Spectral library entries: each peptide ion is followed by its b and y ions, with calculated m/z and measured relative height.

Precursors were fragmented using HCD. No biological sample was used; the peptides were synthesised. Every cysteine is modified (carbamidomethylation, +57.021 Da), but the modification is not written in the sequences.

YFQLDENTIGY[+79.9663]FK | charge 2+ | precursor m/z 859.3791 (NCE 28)
147.113/6 (y1)
294.181/29 (y2)
311.139/37 (b2)
439.198/63 (b3)
537.211/16 (y3)
552.282/4 (b4)
594.232/99 (y4)
667.309/4 (b5)
707.316/29 (y5)
777.847/4 (y12++)
808.364/22 (y6)
922.407/34 (y7)
1011.442/4 (b8)
1051.450/28 (y8)
1166.477/98 (y9)
1279.561/100 (y10)
1407.619/5 (y11)

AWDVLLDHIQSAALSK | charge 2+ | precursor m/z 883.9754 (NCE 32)
147.113/16 (y1)
234.145/44 (y2)
258.124/32 (b2)
347.229/17 (y3)
373.151/100 (b3)
418.266/12 (y4)
472.219/31 (b4)
477.772/6 (y9++)
489.303/7 (y5)
535.285/2 (y10++)
576.335/15 (y6)
585.303/15 (b5)
591.828/5 (y11++)
596.311/2 (b10++)
639.828/2 (b11++)
648.370/8 (y12++)
675.346/2 (b12++)
697.904/9 (y13++)
698.387/14 (b6)
704.394/19 (y7)
710.865/2 (b13++)
755.417/7 (y14++)
813.414/3 (b7)
817.478/14 (y8)
848.457/3 (y15++)
950.473/16 (b8)
954.537/23 (y9)
1063.557/13 (b9)
1069.564/33 (y10)
1182.648/31 (y11)
1191.616/7 (b10)
1278.648/5 (b11)
1295.732/20 (y12)
1349.685/5 (b12)
1394.800/3 (y13)
1420.722/15 (b13)
1509.827/7 (y14)
1533.806/5 (b14)

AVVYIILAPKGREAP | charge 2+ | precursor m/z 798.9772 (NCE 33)
116.071/10 (y1)
171.113/30 (b2)
270.181/66 (b3)
377.714/7 (y7++)
433.245/48 (b4)
526.317/10 (y10++)
546.329/41 (b5)
582.859/10 (y11++)
657.368/6 (y6)
659.413/18 (b6)
664.390/14 (y12++)
713.924/14 (y13++)
741.446/5 (b14++)
754.421/100 (y7)
772.497/6 (b7)
825.458/78 (y8)
938.542/76 (y9)
1051.626/69 (y10)
1164.710/24 (y11)
1426.842/5 (y13)

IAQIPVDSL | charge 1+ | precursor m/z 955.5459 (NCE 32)
185.128/8 (b2)
219.134/2 (y2)
313.187/95 (b3)
334.161/6 (y3)
426.271/9 (b4)
433.229/2 (y4)
523.324/3 (b5)
530.282/100 (y5)
643.366/9 (y6)

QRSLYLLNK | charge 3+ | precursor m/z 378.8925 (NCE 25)
147.113/15 (y1)
186.603/3 (b3++)
187.624/2 (y3++)
243.145/7 (b4++)
244.166/9 (y4++)
261.156/49 (y2)
285.167/3 (b2)
324.677/3 (b5++)
325.697/5 (y5++)
372.199/20 (b3)
374.240/74 (y3)
485.283/100 (b4)
487.324/76 (y4)
503.806/4 (y8++)
648.346/53 (b5)
650.387/20 (y5)
761.430/7 (b6)

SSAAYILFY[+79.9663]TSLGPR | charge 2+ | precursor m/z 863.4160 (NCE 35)
175.071/3 (b2)
175.119/8 (y1)
246.108/25 (b3)
272.172/14 (y2)
317.146/32 (b4)
329.193/28 (y3)
442.277/10 (y4)
480.209/15 (b5)
529.309/4 (y5)
593.293/3 (b6)
630.357/13 (y6)
873.387/31 (y7)
1020.455/65 (y8)
1133.539/100 (y9)
1246.623/39 (y10)
1409.687/13 (y11)